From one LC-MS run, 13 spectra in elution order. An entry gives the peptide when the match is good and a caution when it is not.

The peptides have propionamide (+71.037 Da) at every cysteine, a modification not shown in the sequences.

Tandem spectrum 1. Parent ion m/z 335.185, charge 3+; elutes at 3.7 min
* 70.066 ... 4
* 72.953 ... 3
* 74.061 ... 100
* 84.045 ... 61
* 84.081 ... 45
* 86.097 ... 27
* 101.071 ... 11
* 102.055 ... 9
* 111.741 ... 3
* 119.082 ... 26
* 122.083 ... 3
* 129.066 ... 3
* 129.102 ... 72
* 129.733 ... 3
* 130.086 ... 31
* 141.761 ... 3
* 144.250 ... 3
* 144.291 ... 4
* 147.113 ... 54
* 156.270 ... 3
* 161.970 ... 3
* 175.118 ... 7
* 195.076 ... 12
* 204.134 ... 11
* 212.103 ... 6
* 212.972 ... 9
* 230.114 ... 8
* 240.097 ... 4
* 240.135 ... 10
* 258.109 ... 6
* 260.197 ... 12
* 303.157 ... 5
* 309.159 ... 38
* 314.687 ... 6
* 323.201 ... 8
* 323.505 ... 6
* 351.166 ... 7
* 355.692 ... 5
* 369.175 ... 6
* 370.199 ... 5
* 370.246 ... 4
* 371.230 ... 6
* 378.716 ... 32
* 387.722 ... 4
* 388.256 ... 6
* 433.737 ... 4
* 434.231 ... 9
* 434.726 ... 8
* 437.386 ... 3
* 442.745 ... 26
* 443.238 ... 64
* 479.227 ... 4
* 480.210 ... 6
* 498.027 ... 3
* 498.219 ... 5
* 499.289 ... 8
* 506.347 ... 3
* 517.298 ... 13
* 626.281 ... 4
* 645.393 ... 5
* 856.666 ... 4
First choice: TQEKEQIK
Posterior probability: 0.99
Modifications: none; Molecular formula: C42H74N12O16; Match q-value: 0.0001; Residues the ladder does not order: T1-Q2
Peaks accounted for: 74.061 is y1(2+); 129.102 is y1-18; 443.238 is y7-17(2+); 84.045 is E-18 immonium; 147.113 is y1; 84.081 is K-17 immonium; 378.716 is y6-18(2+); 130.086 is y1-17; 86.097 is L/I immonium; 442.745 is y7-18(2+); 517.298 is y4; 260.197 is y2; 101.071 is Q immonium; 102.055 is E immonium; 230.114 is b2; 323.201 is y5(2+); 499.289 is y4-18; 371.230 is y3-17; 314.687 is y5-17(2+); 258.109 is internal QE; 388.256 is y3; 212.103 is b2-18; 645.393 is y5; 387.722 is y6(2+); 370.246 is y3-18; 240.097 is internal QE-18

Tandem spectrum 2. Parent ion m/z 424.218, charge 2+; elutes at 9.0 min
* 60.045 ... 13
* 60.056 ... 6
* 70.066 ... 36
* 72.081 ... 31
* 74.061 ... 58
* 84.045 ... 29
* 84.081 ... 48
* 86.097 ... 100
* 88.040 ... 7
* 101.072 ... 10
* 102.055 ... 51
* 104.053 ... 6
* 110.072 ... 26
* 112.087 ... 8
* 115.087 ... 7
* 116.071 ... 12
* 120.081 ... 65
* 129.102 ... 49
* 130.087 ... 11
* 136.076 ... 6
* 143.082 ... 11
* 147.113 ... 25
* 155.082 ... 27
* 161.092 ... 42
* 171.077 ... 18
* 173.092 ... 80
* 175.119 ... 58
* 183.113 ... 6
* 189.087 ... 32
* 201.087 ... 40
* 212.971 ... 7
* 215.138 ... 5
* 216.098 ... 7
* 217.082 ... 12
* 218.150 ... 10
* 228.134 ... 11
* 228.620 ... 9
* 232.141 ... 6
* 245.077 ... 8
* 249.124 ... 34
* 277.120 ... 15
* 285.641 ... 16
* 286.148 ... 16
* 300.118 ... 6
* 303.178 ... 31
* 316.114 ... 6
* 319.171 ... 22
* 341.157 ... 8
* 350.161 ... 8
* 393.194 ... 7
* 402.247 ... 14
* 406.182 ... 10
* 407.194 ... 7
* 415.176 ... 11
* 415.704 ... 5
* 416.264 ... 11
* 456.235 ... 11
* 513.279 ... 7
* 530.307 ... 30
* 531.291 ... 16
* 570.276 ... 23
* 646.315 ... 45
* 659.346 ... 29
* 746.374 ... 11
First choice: TSENIQR
Posterior probability: 0.99
Modifications: none; Molecular formula: C33H58N12O14; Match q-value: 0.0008; Residues the ladder does not order: none
Peaks accounted for: 86.097 is L/I immonium; 175.119 is y1; 74.061 is a1; 102.055 is E immonium; 161.092 is a2; 189.087 is b2; 303.178 is y2; 530.307 is y4; 84.045 is E-18 immonium; 659.346 is y5; 171.077 is b2-18; 286.148 is y2-17; 60.045 is S immonium; 416.264 is y3; 746.374 is y6; 101.072 is Q immonium; 112.087 is R-17 immonium; 513.279 is y4-17; 300.118 is b3-18; 415.704 is prec-17(2+)

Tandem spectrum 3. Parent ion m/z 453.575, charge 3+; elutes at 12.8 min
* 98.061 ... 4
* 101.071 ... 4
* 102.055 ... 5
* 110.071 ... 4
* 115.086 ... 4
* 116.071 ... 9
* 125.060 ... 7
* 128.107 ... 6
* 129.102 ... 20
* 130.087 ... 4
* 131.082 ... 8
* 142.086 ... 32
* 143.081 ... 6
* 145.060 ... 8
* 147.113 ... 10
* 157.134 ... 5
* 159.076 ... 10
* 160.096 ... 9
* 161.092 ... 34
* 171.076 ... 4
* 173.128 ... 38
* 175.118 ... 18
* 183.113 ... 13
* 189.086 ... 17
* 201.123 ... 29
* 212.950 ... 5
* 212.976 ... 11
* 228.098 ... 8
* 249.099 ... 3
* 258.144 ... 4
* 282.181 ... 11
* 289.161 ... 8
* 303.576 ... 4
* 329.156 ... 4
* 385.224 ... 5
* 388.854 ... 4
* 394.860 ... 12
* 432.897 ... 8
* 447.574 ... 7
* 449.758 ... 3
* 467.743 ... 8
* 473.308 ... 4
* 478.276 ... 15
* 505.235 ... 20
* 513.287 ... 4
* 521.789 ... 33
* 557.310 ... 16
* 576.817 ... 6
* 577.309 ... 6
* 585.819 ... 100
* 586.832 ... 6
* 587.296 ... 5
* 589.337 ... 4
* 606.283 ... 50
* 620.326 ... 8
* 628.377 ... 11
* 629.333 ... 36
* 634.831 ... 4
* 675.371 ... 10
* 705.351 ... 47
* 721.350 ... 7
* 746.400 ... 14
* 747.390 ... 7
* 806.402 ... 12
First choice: TSGASGNRPGSVIR
Posterior probability: 0.99
Modifications: none; Molecular formula: C54H95N21O20; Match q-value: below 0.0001; Residues the ladder does not order: G6-R8, P9-I13
Peaks accounted for: 585.819 is y12(2+); 629.333 is y13(2+); 161.092 is a2; 521.789 is y10(2+); 175.118 is y1; 189.086 is b2; 557.310 is y11(2+); 478.276 is y9(2+); 628.377 is y6; 228.098 is b3-18; 620.326 is y13-18(2+); 447.574 is prec-18(3+); 577.309 is y12-17(2+); 576.817 is y12-18(2+); 171.076 is b2-18

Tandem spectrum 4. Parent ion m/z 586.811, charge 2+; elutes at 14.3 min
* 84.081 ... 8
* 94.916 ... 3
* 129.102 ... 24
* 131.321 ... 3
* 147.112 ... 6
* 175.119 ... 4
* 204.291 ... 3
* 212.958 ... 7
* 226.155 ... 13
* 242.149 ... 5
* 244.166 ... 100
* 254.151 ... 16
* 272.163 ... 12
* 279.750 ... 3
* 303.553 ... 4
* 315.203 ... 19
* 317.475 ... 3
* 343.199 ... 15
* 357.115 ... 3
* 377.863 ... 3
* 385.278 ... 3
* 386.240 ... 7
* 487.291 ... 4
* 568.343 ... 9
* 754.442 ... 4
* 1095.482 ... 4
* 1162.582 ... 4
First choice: KPGFCPEVPK
Posterior probability: 0.90
Modifications: only the fixed ones; Molecular formula: C54H85N13O14S; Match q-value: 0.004; Residues the ladder does not order: K1-P2, G3-V8
Peaks accounted for: 244.166 is y2; 129.102 is y1-18; 226.155 is b2; 84.081 is K-17 immonium; 147.112 is y1

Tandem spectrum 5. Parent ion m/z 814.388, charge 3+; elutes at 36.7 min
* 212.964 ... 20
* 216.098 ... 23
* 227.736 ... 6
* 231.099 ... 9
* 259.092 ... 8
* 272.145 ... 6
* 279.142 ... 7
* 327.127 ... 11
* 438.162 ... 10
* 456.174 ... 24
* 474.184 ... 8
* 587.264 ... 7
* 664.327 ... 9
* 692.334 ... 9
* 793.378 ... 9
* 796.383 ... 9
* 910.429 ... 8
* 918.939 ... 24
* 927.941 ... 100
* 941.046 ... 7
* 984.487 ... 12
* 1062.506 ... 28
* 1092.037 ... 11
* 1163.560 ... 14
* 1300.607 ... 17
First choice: EESQLPQESLHTPTAEGASGSSAK
Posterior probability: 0.90
Modifications: none; Molecular formula: C100H161N29O42; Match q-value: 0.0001; Residues the ladder does not order: S3-Q4, P6-L10, P13-A15, G17-K24
Peaks accounted for: 927.941 is y19(2+); 1062.506 is y12; 456.174 is b4-18; 918.939 is y19-18(2+); 216.098 is internal SQ; 1300.607 is y14; 1163.560 is y13; 984.487 is y20(2+); 1092.037 is y22(2+); 793.378 is y9; 231.099 is a2; 692.334 is internal PQESLH; 664.327 is y8; 474.184 is b4; 259.092 is b2; 587.264 is b5

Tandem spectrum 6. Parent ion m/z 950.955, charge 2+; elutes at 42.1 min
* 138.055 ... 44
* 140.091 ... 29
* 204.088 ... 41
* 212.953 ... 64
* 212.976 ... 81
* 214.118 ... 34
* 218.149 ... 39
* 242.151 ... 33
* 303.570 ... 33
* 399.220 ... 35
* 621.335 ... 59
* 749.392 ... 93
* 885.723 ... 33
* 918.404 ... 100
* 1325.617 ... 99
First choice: AAVNGYSSSDTVGAGFAQAK
Posterior probability: 0.90
Modifications: none; Molecular formula: C81H125N23O30; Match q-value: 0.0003; Residues the ladder does not order: A1-V3, N4-Y6, S7-V12, G13-A14, G15-Q18, A19-K20
Peaks accounted for: 1325.617 is y14; 749.392 is y8; 621.335 is y6; 218.149 is y2; 242.151 is b3

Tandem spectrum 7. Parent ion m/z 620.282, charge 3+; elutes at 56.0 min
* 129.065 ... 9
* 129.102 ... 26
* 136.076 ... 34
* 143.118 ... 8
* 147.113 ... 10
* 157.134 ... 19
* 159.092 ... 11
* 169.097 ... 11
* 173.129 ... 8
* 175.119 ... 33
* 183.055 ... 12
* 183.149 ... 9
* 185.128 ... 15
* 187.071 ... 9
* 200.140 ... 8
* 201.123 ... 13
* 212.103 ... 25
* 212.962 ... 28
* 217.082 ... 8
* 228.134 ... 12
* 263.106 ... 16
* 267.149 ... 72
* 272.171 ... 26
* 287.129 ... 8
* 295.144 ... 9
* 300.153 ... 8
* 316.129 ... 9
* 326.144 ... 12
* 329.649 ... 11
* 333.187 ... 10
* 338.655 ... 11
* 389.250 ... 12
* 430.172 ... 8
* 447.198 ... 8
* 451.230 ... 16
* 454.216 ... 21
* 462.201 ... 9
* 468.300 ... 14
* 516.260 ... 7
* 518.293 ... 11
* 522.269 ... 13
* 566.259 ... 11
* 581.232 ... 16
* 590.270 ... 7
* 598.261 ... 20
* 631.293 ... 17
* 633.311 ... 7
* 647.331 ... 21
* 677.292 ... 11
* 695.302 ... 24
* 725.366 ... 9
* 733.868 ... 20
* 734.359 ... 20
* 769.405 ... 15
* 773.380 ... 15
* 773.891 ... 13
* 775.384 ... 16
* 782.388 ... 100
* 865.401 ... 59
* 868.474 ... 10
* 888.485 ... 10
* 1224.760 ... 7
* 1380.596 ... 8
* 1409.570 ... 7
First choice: WENPAPNNAGLEDFER
Posterior probability: 0.99
Modifications: none; Molecular formula: C81H115N23O28; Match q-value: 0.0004; Residues the ladder does not order: W1-E2, P4-A5, P6-A9, G10-E12, F14-E15
Peaks accounted for: 865.401 is y7; 175.119 is y1; 598.261 is b5; 631.293 is y11(2+); 581.232 is b5-17; 451.230 is y3; 326.144 is internal PNN; 566.259 is y4; 159.092 is W immonium; 316.129 is b2; 430.172 is b3; 300.153 is internal GLE

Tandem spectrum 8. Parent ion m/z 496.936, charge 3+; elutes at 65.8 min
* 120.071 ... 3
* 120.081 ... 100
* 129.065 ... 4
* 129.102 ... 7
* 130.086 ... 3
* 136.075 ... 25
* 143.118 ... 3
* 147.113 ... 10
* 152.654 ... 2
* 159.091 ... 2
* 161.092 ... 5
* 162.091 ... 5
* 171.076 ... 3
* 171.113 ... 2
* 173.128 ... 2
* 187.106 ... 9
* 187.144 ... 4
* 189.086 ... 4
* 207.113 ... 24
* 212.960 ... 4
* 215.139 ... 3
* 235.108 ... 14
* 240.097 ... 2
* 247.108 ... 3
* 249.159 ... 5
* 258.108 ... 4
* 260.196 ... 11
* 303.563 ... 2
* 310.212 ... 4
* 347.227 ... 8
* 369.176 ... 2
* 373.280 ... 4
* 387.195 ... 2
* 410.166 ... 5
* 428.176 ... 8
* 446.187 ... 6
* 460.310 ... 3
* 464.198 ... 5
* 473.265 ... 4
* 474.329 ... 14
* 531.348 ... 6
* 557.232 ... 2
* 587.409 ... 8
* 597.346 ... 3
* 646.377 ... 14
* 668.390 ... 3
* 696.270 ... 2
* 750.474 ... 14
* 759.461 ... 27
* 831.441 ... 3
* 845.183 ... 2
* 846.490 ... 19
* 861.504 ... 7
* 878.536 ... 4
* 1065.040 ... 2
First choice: TSSSTFQYITLLK
Posterior probability: 0.99
Modifications: none; Molecular formula: C68H109N15O22; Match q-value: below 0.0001; Residues the ladder does not order: T1-S2, S3-T5
Peaks accounted for: 120.081 is F immonium; 136.075 is Y immonium; 474.329 is y4; 750.474 is y6; 260.196 is y2; 147.113 is y1; 587.409 is y5; 129.102 is y1-18; 861.504 is y7-17; 446.187 is b5-18; 161.092 is a2; 464.198 is b5; 373.280 is y3; 189.086 is b2; 258.108 is b3-18; 878.536 is y7; 187.144 is y3(2+); 130.086 is y1-17; 171.076 is b2-18; 215.139 is internal IT
Apparently also in the isolation window: FSLDAISLK [z=2] - 235.108 is b2; 347.227 is y3; 460.310 is y4; 531.348 is y5; 646.377 is y6; 759.461 is y7; 846.490 is y8

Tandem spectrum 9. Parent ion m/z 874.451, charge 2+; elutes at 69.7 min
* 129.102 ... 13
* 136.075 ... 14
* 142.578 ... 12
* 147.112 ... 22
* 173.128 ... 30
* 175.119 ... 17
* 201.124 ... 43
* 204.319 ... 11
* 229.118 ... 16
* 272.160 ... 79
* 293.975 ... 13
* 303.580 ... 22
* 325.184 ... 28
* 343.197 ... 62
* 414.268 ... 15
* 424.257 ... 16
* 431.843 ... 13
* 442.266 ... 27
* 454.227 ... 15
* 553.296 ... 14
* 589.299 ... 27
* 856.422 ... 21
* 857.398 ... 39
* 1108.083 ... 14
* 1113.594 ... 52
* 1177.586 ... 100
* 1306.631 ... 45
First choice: SLAAVEPSMM(+15.99)LLENVK
Posterior probability: 0.55
Not ruled out: SLAAVEPSM(+15.99)MLLENVK - 0.35
Peaks accounted for (best match): 1177.586 is y10; 272.160 is b3; 343.197 is b4; 1113.594 is y10-64; 1306.631 is y11; 201.124 is b2; 173.128 is a2; 325.184 is b4-18; 442.266 is b5; 589.299 is y10(2+); 147.112 is y1; 229.118 is internal VE; 424.257 is b5-18; 414.268 is a5; 553.296 is b6-18; 129.102 is y1-18

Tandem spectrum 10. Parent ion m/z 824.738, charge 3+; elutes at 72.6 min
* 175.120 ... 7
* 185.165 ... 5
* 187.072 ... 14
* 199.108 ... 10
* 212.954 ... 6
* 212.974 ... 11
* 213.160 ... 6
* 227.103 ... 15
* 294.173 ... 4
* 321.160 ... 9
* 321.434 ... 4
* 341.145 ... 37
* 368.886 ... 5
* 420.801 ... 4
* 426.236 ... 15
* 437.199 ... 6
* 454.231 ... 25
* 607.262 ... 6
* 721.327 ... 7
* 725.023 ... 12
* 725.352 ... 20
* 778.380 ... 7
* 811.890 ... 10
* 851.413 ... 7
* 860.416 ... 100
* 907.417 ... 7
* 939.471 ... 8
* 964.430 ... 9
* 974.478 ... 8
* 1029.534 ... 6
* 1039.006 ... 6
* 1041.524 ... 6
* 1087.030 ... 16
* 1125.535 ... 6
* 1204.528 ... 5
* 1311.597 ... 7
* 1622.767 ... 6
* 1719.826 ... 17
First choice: DAIPENLPPLTADFAEDKDVCK
Posterior probability: 0.90
Modifications: only the fixed ones; Molecular formula: C108H170N26O38S; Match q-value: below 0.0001; Residues the ladder does not order: D1-A2, P4-L7, P9-T11, A12-D13, F14-A15, D17-V20, C21-K22
Peaks accounted for: 860.416 is y15(2+); 341.145 is internal PEN; 454.231 is internal IPEN; 725.352 is y19(3+) isotope; 1719.826 is y15; 1087.030 is y19(2+); 227.103 is internal PE; 187.072 is b2; 725.023 is y19(3+); 811.890 is y14(2+); 199.108 is internal PE-28; 321.160 is y2; 851.413 is y15-18(2+); 1311.597 is y11; 778.380 is y6; 907.417 is y7; 1622.767 is y14; 1125.535 is y9

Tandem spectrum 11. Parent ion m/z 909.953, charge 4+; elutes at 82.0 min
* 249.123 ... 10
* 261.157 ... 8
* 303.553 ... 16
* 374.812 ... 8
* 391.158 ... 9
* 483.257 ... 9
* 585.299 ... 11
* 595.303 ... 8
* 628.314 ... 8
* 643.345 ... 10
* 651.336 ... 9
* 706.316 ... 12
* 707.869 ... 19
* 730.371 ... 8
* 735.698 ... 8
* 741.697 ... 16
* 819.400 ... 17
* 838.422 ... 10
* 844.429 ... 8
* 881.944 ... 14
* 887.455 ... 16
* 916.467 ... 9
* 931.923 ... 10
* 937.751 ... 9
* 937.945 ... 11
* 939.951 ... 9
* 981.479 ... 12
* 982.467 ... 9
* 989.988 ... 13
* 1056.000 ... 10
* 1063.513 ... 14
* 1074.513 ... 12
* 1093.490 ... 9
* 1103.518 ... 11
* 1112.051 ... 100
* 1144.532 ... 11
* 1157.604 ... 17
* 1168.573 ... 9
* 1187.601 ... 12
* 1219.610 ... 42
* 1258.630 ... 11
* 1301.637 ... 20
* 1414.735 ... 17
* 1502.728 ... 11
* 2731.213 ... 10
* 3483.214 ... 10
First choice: DGIEPGHIPGTINIPFTDFLTEDGLEKSPEEIR
Posterior probability: 0.90
Modifications: none; Molecular formula: C162H250N40O55; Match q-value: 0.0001; Residues the ladder does not order: D1-H7, G10-T11, T17-D18, F19-L20, T21-D23, G24-K27, P29-R33
Peaks accounted for: 1112.051 is y19(2+); 1301.637 is b13; 707.869 is b14(2+); 819.400 is b8; 1157.604 is y10; 1414.735 is b14; 741.697 is y19(3+); 1063.513 is y18(2+); 881.944 is y15(2+); 989.988 is y17(2+); 1187.601 is b12; 981.479 is y17-17(2+); 706.316 is b7; 1074.513 is b11; 1103.518 is y19-17(2+); 1502.728 is y13; 585.299 is b12-18(2+); 249.123 is internal FT; 643.345 is y5; 1168.573 is y20(2+); 916.467 is b9; 483.257 is internal PGTIN; 651.336 is b13(2+); 261.157 is internal FL; 628.314 is y11-17(2+); 730.371 is y6

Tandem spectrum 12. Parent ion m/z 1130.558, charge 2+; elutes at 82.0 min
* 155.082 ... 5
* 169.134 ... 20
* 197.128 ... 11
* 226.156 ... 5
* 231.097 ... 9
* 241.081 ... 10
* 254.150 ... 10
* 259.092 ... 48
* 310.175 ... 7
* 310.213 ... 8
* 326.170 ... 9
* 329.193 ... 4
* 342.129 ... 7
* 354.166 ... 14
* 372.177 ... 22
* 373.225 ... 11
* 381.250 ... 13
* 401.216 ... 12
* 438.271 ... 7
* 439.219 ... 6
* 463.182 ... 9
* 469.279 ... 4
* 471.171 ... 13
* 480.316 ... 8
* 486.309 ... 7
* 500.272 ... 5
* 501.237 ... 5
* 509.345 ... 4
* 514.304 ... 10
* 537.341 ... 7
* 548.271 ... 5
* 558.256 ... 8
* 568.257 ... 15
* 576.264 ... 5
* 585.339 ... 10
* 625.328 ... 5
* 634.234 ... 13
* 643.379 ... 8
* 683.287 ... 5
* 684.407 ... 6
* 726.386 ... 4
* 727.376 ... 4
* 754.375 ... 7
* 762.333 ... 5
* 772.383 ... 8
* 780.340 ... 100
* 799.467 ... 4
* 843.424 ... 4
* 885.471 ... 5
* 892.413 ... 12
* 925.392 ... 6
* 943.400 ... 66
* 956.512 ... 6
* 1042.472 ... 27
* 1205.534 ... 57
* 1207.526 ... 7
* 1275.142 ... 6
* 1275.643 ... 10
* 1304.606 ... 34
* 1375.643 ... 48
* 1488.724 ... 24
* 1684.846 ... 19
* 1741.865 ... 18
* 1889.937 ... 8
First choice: EEIFGPVLAVYVYPDEEYK
Posterior probability: 0.99
Modifications: none; Molecular formula: C108H154N20O33; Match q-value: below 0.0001; Residues the ladder does not order: P6-V7, Y18-K19
Peaks accounted for: 780.340 is y6; 943.400 is y7; 1205.534 is y9; 259.092 is b2; 1375.643 is y11; 1304.606 is y10; 1042.472 is y8; 1488.724 is y12; 372.177 is b3; 169.134 is internal PV-28; 1684.846 is y14; 1741.865 is y15; 568.257 is y4; 354.166 is b3-18; 471.171 is internal PDEE; 634.234 is internal PDEEY; 381.250 is internal PVLA; 401.216 is internal FGPV; 197.128 is internal PV; 254.150 is internal GPV; 241.081 is b2-18; 231.097 is a2; 772.383 is b7; 480.316 is internal PVLAV; 310.213 is internal PVL; 558.256 is b5-18; 643.379 is internal PVLAVY; 310.175 is y2; 342.129 is internal PDE; 754.375 is b7-18; 956.512 is b9; 925.392 is y7-18; 439.219 is y3; 548.271 is a5; 683.287 is y5; 501.237 is b4-18; 155.082 is internal GP; 885.471 is b8; 576.264 is b5; 762.333 is y6-18

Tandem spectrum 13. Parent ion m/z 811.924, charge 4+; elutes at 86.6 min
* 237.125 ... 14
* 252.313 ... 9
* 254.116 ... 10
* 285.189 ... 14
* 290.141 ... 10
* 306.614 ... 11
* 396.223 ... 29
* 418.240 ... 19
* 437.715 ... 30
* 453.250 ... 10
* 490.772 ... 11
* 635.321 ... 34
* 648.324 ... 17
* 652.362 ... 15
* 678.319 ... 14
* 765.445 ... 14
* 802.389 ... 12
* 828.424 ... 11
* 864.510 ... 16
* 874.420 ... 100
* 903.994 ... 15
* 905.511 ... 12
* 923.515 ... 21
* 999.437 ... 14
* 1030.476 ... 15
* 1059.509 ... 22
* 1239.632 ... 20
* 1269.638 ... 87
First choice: VLPLLQEALSAYFDSTNIPLGQPETEGVSR
Posterior probability: 0.60
Peaks accounted for: 874.420 is y8; 1269.638 is y12; 635.321 is y12(2+); 437.715 is y8(2+); 396.223 is internal PLGQ; 1059.509 is y10; 418.240 is y4; 648.324 is y6; 864.510 is b8; 652.362 is internal PLLQEA

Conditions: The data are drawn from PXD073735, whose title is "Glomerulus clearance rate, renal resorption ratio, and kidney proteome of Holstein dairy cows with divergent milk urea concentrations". The biological material was derived from Bos taurus. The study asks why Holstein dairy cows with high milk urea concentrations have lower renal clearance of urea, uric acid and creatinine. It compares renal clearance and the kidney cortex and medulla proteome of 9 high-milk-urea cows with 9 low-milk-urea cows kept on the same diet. Experimental condition: strain: German Holstein; material: kidney cortex and medulla; medium: total mixed ration, 15% crude protein. Proteins were cut into peptides with trypsin. Measured on Q Exactive HF.